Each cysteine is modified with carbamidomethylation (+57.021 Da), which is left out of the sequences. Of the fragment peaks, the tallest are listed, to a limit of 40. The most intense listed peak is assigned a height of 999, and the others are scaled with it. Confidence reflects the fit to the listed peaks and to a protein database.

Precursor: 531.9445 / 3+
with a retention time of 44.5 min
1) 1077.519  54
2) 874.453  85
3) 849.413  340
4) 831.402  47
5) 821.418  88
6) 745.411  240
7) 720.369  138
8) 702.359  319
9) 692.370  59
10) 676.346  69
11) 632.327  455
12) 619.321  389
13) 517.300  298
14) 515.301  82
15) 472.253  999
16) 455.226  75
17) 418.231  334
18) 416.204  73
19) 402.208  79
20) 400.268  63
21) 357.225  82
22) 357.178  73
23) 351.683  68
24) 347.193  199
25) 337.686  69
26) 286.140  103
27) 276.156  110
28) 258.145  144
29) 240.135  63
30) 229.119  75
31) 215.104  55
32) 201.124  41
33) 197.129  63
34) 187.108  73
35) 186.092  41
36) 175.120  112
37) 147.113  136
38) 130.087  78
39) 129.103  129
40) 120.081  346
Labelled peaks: 120.081 (imm F), 129.103 (y1-H2O), 130.087 (y1-NH3), 147.113 (y1), 187.108 (internal DV-CO), 201.124 (internal SL), 215.104 (internal DV), 229.119 (internal LD), 258.145 (y2-H2O), 276.156 (y2), 286.140 (internal DVA), 347.193 (y3), 351.683 (b6-H2O++), 357.178 (internal DVAA), 357.225 (b3), 416.204 (b7-H2O++), 418.231 (y4), 455.226 (b4-NH3), 472.253 (b4), 517.300 (y5), 619.321 (b5), 632.327 (y6), 692.370 (a6), 702.359 (b6-H2O), 720.369 (b6), 745.411 (y7), 821.418 (a7), 831.402 (b7-H2O), 849.413 (b7), 874.453 (y8), 1077.519 (b9)
Proposed peptide: RSLDFTELDVAAEK
Estimated confidence: 0.99
Mods: none
Calculated mass: 1592.8046 Da
Error: +4.4 ppm
Share of listed intensity explained: 90%
Bond coverage: 11 of 13
Source protein: Angiotensinogen (AGT, P01019)
Taxon: Homo sapiens
Order not shown by the fragments: R1-L3

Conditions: Source species: Homo sapiens. Fragment ions were generated by HCD.